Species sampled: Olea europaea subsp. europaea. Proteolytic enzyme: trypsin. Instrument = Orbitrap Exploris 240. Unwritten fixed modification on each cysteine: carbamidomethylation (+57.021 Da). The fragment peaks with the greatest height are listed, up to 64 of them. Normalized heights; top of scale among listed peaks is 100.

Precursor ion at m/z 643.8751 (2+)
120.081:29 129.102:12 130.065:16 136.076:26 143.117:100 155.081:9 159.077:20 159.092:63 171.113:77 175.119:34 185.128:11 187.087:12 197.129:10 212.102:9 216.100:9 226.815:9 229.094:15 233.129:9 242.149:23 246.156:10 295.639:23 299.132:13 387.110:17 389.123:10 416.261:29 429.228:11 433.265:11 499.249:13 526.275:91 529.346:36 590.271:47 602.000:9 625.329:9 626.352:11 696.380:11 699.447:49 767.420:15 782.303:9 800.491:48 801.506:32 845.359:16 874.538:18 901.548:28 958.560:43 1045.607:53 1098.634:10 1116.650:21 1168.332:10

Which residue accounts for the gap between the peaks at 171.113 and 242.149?
The residue matching the gap of 71.036 is alanine (A), residue mass 71.037.

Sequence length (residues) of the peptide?
Peptide length = 14 residues.

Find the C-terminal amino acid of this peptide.
R (arginine).

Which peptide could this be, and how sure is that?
{"GLASGTTGILGLAR": "99%"}

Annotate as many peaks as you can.
m/z 143.12: a2
m/z 159.08: internal AS
m/z 171.11: b2
m/z 175.12: y1
m/z 185.13: internal LA
m/z 216.10: internal ASG
m/z 242.15: b3
m/z 246.16: y2
m/z 416.26: y4
m/z 529.35: y5
m/z 699.45: y7
m/z 800.49: y8
m/z 901.55: y9
m/z 958.56: y10
m/z 1045.61: y11
m/z 1098.63: y12-18
m/z 1116.65: y12

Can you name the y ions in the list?
y1, y2, y4, y5, y7, y8, y9, y10, y11 and y12.